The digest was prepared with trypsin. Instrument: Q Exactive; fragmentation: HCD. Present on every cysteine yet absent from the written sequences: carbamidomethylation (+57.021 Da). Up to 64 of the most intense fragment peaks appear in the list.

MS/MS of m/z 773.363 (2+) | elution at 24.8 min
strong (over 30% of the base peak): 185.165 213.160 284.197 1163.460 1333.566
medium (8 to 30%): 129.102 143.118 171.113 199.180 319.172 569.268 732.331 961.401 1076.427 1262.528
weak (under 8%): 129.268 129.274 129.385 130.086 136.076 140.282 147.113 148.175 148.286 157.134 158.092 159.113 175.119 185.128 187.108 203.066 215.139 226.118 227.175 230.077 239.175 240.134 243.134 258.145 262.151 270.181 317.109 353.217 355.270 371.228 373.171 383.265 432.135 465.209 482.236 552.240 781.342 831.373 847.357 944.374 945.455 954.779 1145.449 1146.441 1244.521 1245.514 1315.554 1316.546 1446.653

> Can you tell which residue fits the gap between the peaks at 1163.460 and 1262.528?
The residue matching the gap of 99.068 is valine (V), residue mass 99.068.

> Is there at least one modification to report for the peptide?
Negative.

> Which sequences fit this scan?
VIAVSDNDYSYGSR
How sure: 0.99

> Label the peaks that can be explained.
136.08 = imm Y | 143.12 = internal-AV-28 | 157.13 = internal-IA-28 | 158.09 = y1-17 | 159.11 = internal-VS-28 | 171.11 = internal-AV | 175.12 = y1 | 185.13 = internal-IA | 185.17 = a2 | 187.11 = internal-VS | 203.07 = internal-SD | 213.16 = b2 | 230.08 = internal-DN | 240.13 = internal-AVS-18 | 258.15 = internal-AVS | 262.15 = y2 | 284.20 = b3 | 317.11 = internal-SDN | 319.17 = y3 | 355.27 = a4 | 371.23 = internal-IAVS | 373.17 = internal-AVSD | 383.27 = b4 | 432.14 = internal-SDND | 465.21 = y4-17 | 482.24 = y4 | 552.24 = y5-17 | 569.27 = y5 | 732.33 = y6 | 847.36 = y7 | 944.37 = y8-17 | 961.40 = y8 | 1076.43 = y9 | 1145.45 = y10-18 | 1146.44 = y10-17 | 1163.46 = y10 | 1244.52 = y11-18 | 1245.51 = y11-18 isotope | 1262.53 = y11 | 1315.55 = y12-18 | 1316.55 = y12-17 | 1333.57 = y12 | 1446.65 = y13

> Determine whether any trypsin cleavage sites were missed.
Missed cleavages: none.

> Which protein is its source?
Glycosyl transferase group 1 (Cthe_3114, A3DK30, Acetivibrio thermocellus), residues 44 to 57.

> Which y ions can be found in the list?
y1, y2, y3, y4, y5, y6, y7, y8, y9, y10, y11, y12 and y13.

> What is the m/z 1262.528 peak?
The signal at m/z 1262.528 corresponds to y11, namely the last 11 residues (VSDNDYSYGSR), charge 1+.